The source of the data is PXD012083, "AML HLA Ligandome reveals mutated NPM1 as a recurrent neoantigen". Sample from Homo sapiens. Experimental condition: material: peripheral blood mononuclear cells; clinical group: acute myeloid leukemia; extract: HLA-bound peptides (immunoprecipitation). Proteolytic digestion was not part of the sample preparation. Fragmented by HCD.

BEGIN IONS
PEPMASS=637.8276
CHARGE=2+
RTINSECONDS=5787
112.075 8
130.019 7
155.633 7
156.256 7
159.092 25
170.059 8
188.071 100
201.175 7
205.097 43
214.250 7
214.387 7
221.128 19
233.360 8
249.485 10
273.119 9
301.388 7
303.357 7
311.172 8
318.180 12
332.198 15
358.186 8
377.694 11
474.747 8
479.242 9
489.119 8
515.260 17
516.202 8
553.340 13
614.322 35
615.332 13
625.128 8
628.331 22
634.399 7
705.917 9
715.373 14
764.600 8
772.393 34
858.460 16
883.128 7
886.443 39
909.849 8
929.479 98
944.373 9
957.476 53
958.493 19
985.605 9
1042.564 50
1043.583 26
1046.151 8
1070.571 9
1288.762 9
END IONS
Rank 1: RSPSSVTGNALW, probability 0.99
PTMs: none
Molecular formula: C55H87N17O18
Monoisotopic mass: 1273.6415 Da
Precursor mass error: -0.7 ppm
Matched intensity: 51%
Bonds covered: 7 of 11
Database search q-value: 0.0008
Observed mass: 1273.641 Da
Stretches of unproven order: R1-S5
Marked peaks: 205.097 (y1+ +W); 318.180 (y2+ +L); 515.260 (b5+); 614.322 (b6+ +V); 715.373 (b7+ +T); 358.186 (b7++); 772.393 (b8+ +G); 886.443 (b9+ +N); 957.476 (b10+ +A); 479.242 (b10++); 1070.571 (b11+ +L); 377.694 (b8-H2O++); 929.479 (a10+); 1042.564 (a11+); 273.119 (internal TGN); 159.092 (imm W)